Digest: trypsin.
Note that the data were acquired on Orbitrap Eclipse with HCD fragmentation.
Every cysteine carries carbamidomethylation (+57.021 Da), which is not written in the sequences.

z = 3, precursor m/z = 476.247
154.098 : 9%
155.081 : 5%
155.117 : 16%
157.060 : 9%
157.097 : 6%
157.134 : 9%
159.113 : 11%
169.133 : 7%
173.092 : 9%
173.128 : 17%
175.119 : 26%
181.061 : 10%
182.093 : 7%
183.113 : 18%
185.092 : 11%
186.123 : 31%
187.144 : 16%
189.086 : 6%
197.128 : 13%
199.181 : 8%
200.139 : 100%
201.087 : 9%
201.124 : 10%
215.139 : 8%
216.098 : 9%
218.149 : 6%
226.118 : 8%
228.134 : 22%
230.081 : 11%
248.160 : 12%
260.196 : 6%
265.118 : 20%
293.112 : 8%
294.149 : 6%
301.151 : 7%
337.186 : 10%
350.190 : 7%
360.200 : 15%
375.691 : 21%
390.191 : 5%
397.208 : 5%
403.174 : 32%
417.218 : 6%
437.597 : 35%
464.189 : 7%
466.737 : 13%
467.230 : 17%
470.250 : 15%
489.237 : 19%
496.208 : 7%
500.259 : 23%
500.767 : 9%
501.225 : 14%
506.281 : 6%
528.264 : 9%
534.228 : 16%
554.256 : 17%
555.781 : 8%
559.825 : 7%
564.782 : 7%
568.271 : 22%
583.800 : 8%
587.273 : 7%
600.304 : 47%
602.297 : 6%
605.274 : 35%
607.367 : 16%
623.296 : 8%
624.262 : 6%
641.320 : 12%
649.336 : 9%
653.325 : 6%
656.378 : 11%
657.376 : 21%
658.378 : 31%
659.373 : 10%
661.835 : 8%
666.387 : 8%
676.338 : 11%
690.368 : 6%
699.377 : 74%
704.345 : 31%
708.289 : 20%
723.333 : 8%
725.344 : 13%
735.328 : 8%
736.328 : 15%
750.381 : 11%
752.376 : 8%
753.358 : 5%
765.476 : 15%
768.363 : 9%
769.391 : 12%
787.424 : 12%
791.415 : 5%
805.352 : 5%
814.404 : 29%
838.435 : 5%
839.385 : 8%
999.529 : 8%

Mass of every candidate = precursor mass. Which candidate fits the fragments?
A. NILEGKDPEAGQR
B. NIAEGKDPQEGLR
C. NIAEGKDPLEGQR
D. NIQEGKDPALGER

It's C: NIAEGKDPLEGQR.

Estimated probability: 0.99
Peak identities: a2 at 200.139, y6 at 699.377, y11(2+) at 600.304, y7 at 814.404, y1 at 175.119, y9(2+) at 500.259, b2 at 228.134, y4 at 489.237, b5-H2O at 467.230, precursor-H2O(3+) at 470.250, y3 at 360.200, y10-H2O(2+) at 555.781, y9 at 999.529, y10(2+) at 564.782, y6(2+) at 350.190, int. GKD at 301.151, int. PLEG at 397.208